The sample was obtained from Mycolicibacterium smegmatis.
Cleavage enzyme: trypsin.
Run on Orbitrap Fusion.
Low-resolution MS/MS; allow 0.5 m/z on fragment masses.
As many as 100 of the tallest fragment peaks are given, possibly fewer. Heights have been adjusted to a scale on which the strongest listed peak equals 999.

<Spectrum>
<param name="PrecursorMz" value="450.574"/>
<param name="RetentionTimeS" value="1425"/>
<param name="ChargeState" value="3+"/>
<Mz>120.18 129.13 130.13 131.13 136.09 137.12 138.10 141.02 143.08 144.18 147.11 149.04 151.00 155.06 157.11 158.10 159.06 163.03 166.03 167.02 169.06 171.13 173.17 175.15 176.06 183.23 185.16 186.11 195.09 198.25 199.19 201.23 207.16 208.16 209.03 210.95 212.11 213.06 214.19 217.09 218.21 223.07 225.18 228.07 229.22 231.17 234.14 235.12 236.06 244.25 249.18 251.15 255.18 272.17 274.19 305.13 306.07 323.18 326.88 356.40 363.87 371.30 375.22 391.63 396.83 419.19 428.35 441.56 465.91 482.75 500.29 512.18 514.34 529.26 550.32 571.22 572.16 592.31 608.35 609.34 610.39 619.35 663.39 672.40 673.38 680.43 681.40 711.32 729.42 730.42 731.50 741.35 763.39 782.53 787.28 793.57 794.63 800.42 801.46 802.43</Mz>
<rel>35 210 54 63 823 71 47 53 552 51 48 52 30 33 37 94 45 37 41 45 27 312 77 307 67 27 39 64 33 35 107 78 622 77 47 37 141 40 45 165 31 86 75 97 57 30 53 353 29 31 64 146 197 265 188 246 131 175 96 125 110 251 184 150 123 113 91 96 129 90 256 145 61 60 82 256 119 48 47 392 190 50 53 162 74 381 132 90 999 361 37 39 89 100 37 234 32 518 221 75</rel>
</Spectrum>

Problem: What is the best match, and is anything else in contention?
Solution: AYANHLAPHSIR
Confidence: 99%
Competing matches: none

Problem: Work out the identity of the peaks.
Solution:
| m/z | ion |
|---|---|
| 175.15 | y1+ |
| 375.22 | y3+ |
| 512.18 | y4+ |
| 609.34 | y5+ |
| 680.43 | y6+ |
| 793.57 | y7+ |
| 465.91 | y8++ |
| 235.12 | b2+ |
| 741.35 | b7+ |
| 371.30 | b7++ |
| 157.11 | y1-H2O+ |
| 158.10 | y1-NH3+ |
| 592.31 | y5-NH3+ |
| 217.09 | b2-H2O+ |
| 326.88 | b6-H2O++ |
| 207.16 | a2+ |
| 136.09 | imm. Y |
| 610.39 | y5+ iso1 |
| 681.40 | y6+ iso1 |
| 794.63 | y7+ iso1 |

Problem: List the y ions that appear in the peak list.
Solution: y1, y3, y4, y5, y6, y7 and y8.